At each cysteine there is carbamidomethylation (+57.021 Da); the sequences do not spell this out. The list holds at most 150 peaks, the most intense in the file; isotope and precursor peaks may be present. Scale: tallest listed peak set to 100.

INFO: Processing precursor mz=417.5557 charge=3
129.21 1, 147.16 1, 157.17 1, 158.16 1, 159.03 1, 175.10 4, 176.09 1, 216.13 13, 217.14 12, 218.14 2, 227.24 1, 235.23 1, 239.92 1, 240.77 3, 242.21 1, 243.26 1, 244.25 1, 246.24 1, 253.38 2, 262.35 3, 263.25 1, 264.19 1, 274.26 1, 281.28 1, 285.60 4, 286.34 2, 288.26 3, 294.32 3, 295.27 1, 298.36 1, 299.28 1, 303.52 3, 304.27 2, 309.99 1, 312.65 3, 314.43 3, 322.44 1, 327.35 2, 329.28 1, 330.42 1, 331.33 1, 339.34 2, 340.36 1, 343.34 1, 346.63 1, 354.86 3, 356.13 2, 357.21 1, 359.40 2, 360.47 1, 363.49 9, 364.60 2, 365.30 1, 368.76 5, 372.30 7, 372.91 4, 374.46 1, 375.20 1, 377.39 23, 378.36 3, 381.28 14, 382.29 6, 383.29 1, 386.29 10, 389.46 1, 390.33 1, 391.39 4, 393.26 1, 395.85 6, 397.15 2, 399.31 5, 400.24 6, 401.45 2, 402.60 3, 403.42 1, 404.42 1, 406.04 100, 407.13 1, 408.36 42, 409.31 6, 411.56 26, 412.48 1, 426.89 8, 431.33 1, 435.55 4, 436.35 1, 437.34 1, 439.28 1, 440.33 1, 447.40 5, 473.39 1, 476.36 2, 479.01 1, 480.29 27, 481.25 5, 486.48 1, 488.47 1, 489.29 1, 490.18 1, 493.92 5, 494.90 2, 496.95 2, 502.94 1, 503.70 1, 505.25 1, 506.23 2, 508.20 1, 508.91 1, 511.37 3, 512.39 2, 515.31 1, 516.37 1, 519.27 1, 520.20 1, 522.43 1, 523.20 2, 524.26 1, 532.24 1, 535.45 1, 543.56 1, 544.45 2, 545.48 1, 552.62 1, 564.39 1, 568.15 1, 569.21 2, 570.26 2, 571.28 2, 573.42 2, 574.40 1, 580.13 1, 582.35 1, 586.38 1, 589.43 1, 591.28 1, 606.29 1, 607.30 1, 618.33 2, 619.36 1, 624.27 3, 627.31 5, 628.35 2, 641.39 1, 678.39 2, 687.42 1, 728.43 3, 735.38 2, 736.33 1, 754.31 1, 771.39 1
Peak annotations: 381.28 -> y3 | 480.29 -> y4 | 627.31 -> y5 | 728.43 -> y6 | 624.27 -> b6 | 386.29 -> b7(2+) | 377.39 -> b7-18(2+) or b4-18 | 411.56 -> p-18(3+) | 481.25 -> y4+i | 628.35 -> y5+i
Match: SGHLQTFVYAK
Probability correct: 99%
Modifications: none
Mass error: -0.2 ppm
Explained intensity: 22%
Cleavages seen: 4 of 10
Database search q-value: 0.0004

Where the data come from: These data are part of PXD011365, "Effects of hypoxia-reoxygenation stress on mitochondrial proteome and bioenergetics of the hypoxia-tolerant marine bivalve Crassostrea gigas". The analysed material came from Magallana gigas. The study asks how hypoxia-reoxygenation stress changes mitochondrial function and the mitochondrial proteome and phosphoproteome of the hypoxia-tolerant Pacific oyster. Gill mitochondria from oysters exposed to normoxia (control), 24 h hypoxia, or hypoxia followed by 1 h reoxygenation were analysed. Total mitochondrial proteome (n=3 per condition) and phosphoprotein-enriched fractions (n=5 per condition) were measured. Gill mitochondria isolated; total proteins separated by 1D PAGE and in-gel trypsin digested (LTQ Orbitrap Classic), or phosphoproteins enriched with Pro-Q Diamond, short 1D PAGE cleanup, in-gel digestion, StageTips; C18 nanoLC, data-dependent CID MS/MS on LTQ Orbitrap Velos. Recorded for this sample: material: gill mitochondria; extract: phosphoprotein-enriched mitochondrial proteins. Proteolytic enzyme: trypsin. Low-resolution MS/MS; allow 0.5 m/z on fragment masses.